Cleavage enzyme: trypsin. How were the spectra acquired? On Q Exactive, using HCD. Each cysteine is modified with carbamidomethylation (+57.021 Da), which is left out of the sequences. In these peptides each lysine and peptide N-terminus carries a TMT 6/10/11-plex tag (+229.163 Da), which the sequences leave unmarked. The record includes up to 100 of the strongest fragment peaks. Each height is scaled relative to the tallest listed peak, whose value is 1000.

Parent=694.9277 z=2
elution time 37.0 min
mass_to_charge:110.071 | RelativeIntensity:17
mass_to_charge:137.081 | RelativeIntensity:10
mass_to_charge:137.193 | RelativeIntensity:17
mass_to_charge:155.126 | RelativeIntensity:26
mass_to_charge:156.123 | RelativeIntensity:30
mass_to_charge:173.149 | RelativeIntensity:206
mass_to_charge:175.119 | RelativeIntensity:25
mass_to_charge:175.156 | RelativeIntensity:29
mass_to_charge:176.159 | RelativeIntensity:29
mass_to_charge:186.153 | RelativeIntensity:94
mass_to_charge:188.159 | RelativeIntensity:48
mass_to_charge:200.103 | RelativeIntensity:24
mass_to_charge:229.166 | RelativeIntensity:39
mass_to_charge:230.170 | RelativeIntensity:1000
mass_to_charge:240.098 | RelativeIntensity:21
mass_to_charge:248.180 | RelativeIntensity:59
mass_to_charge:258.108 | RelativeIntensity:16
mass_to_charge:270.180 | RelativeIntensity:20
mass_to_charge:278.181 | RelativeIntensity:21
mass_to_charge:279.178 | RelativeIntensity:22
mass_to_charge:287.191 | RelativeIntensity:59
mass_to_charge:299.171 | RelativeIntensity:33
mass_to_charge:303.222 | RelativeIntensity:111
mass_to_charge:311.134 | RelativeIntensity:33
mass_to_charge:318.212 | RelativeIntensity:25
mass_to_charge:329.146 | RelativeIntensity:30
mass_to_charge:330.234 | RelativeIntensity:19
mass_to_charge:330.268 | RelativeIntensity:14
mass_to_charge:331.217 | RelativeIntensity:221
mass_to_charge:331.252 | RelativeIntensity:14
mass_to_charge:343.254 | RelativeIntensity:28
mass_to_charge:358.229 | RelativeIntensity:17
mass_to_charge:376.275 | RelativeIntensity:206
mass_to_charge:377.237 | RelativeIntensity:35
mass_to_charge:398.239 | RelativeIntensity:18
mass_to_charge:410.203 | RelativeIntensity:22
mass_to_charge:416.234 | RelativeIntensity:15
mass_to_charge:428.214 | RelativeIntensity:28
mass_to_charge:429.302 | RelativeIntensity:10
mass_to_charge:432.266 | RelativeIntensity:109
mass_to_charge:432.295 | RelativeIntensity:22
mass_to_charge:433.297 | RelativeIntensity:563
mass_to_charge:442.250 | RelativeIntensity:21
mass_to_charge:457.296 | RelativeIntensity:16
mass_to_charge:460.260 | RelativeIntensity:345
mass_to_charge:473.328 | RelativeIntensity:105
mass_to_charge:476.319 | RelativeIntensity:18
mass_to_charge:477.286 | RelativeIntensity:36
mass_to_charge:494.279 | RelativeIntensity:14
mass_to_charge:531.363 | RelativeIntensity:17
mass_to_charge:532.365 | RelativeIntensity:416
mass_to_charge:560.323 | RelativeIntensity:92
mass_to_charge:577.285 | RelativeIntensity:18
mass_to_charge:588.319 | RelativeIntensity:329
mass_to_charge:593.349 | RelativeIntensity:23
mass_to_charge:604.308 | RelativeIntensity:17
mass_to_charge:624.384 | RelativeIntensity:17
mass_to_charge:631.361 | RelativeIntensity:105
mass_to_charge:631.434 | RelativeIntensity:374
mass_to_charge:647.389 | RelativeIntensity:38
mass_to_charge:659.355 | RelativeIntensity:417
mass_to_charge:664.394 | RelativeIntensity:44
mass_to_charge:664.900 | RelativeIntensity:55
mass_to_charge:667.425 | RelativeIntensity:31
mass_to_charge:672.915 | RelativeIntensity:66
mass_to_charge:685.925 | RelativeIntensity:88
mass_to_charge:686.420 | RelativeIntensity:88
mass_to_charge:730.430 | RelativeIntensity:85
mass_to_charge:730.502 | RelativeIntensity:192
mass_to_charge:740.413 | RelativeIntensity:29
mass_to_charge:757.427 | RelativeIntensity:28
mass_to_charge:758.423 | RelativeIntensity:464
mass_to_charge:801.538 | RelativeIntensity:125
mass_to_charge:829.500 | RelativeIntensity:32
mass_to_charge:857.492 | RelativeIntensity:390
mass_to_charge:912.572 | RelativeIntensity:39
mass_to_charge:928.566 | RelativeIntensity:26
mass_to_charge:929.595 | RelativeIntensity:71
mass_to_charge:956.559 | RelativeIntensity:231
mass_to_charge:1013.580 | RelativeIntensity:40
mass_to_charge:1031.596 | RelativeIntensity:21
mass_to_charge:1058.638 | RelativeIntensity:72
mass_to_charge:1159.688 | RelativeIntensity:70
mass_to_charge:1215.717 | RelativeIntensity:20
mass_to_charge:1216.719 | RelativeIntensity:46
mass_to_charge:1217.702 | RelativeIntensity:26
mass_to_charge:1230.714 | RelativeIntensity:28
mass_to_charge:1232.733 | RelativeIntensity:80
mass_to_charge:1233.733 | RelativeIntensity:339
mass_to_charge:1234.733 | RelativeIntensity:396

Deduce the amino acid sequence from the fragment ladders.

The precursor ion at m/z 694.9277 carries charge 2+, so its neutral mass is 1387.841 Da.

y ladder as read from the C-terminus, with water plus a proton (19.018) as the base:
y1 376.275: +357.257 = K(+229.16)
y2 433.297: +57.022 = G
y3 532.365: +99.068 = V
y4 631.434: +99.069 = V
y5 730.502: +99.068 = V
y6 801.538: +71.036 = A
y7 929.595: +128.057 = Q
y8 1058.638: +129.043 = E
From the last y ion to the intact peptide (MH+): 330.21 = T with the terminal +229.16

b fragments, read from the N-terminus, starting with one proton (1.007):
b1 331.217: +330.210 = T with the terminal +229.16
b2 460.260: +129.043 = E
b3 588.319: +128.059 = Q
b4 659.355: +71.036 = A
b5 758.423: +99.068 = V
b6 857.492: +99.069 = V
b7 956.559: +99.067 = V
b8 1013.580: +57.021 = G
Gap between the last b ion and the whole peptide (MH+, less water): 357.26 = K(+229.16)

The spectrum matches TEQAVVVGK, whose calculated mass is 1387.844 Da.

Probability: 0.99
Explained peaks: [(200.103, "internal QA"), (230.170, "cleaved tag"), (240.098, "internal EQ-H2O"), (258.108, "internal EQ"), (270.180, "internal AVV"), (299.171, "internal QAV"), (303.222, "a1"), (311.134, "internal EQA-H2O"), (329.146, "internal EQA"), (331.217, "b1"), (376.275, "y1"), (398.239, "internal QAVV"), (428.214, "internal EQAV"), (432.266, "a2"), (433.297, "y2"), (442.250, "b2-H2O"), (460.260, "b2"), (532.365, "y3"), (560.323, "a3"), (588.319, "b3"), (631.361, "a4"), (631.434, "y4"), (659.355, "b4"), (685.925, "prec-H2O(2+)"), (686.420, "prec-NH3(2+)"), (730.430, "a5"), (730.502, "y5"), (740.413, "b5-H2O"), (758.423, "b5"), (801.538, "y6"), (829.500, "a6"), (857.492, "b6"), (912.572, "y7-NH3"), (928.566, "a7"), (929.595, "y7"), (956.559, "b7"), (1013.580, "b8"), (1058.638, "y8")]